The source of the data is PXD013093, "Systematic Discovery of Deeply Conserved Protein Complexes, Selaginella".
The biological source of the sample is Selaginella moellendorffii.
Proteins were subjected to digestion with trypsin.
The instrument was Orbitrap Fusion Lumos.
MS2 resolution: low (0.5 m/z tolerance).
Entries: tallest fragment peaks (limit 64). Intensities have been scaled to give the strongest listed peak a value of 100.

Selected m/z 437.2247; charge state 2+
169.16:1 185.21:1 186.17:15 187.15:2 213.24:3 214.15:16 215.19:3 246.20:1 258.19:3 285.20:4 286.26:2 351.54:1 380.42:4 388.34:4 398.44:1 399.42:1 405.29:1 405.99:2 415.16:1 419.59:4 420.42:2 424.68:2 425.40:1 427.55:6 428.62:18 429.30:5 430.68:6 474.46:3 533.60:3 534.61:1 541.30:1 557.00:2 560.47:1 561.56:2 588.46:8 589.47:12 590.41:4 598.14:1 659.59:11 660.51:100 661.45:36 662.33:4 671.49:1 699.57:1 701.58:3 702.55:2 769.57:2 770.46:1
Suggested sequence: NVADDLAR
ID confidence: 98%
Formula: C35H60N12O14
Share of listed intensity explained: 68%
Bonds covered: 4 of 7
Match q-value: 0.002
Neutral mass: 872.435 Da
Peaks accounted for:
660.51  y(6)
661.45  y(6) isotope
428.62  p-H2O²⁺
214.15  b(2)
186.17  a(2)
589.47  y(5)
590.41  y(5) isotope
380.42  y(7)²⁺
285.20  b(3)
474.46  y(4)